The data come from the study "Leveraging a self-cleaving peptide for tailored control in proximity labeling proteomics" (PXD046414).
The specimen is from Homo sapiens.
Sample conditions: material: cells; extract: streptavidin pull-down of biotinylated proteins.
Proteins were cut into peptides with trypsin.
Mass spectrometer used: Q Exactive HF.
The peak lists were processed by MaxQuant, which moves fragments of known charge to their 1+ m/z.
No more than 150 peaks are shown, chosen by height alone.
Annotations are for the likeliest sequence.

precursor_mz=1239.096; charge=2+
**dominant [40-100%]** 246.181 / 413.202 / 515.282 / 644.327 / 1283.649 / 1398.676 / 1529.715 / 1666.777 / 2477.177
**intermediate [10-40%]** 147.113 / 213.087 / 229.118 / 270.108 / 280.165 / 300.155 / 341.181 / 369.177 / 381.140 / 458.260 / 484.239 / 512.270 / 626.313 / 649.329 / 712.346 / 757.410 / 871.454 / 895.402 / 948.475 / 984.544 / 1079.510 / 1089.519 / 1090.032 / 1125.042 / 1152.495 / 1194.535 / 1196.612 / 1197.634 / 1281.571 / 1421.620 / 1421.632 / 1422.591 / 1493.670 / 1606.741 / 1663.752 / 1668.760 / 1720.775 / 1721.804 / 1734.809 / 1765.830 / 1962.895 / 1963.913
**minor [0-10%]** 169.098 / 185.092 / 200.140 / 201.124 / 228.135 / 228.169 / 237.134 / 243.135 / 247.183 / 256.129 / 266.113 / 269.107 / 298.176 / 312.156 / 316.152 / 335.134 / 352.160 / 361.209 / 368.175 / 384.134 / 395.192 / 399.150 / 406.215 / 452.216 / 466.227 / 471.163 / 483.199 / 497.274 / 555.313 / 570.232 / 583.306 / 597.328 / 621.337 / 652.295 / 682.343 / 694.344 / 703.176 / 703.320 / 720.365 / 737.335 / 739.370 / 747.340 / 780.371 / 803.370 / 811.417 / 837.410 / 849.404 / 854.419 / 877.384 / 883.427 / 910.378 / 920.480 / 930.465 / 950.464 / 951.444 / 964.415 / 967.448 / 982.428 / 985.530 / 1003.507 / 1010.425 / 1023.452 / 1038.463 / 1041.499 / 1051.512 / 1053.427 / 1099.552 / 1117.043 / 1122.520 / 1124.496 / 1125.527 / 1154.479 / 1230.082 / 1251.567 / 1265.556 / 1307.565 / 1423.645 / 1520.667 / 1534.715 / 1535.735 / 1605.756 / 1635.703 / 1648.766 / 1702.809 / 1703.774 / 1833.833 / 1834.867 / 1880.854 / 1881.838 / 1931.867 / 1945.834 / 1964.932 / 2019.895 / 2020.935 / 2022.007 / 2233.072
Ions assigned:
- 515.282: y5+
- 1666.777: y15+
- 413.202: int PSLD
- 1529.715: y14+
- 246.181: y2+
- 1283.649: y12+
- 2477.177: parent+
- 1398.676: y13+
- 644.327: y6+
- 948.475: b9+
- 1194.535: b11+
- 871.454: y8+
- 1493.670: b14+
- 229.118: b2+
- 458.260: y4+
- 1196.612: y11+
- 984.544: y9+
- 1281.571: b12+
- 484.239: b5+
- 270.108: int GPD
- 757.410: y7+
- 1079.510: b10+
- 1606.741: b15+
- 626.313: y6-H2O+
- 1089.519: y20++
- 147.113: y1+
- 300.155: b3+
- 512.270: int PSLDV
- 1720.775: b16+
- 649.329: int PSLDVH
- 1765.830: y16+
- 1125.042: y21++
- 213.087: int PD
- 280.165: int PSL-H2O
- 1962.895: b18+
- 369.177: int GPDV
- 712.346: b7+
- 1963.913: b18+ isotope
- 1648.766: y15-H2O+
- 201.124: a2+
- 811.417: b8+
- 920.480: a9+
- 185.092: int PS
- 1964.932: b18+ 2nd isotope
- 1880.854: y17+
- 298.176: int PSL
- 247.183: y2+ isotope
- 497.274: y5-H2O+
- 930.465: b9-H2O+
- 399.150: int EGPD
- 384.134: int HMD
- 237.134: int VH
- 466.227: b5-H2O+
- 352.160: int DVH
- 883.427: y16++
- 269.107: int HM
- 312.156: int PDV
- 471.163: int HMDS
- 854.419: y8-NH3+
- 597.328: b6+
- 483.199: int DVHM
- 1230.082: parent-H2O++
- 169.098: int AP
- 256.129: int APS
- 1099.552: y10+
- 747.340: b14++
- 361.209: y3+
- 368.175: int VHM
- 694.344: b7-H2O+
- 1703.774: b16-NH3+
- 243.135: int IE
- 682.343: int PDINIE
- 228.169: y2-H2O+
- 316.152: int SLD
- 200.140: int IN-CO
- 228.135: int IN
Putative IDs: {"VEAPSLDVHMDSPDINIEGPDVK": 0.99}
Explained intensity: 74%
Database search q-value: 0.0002
Protein: Neuroblast differentiation-associated protein AHNAK (AHNAK, Q09666)
Organism: Homo sapiens
Neutral mass: 2476.177 Da
Order taken from the database: V1-E2, P4-S5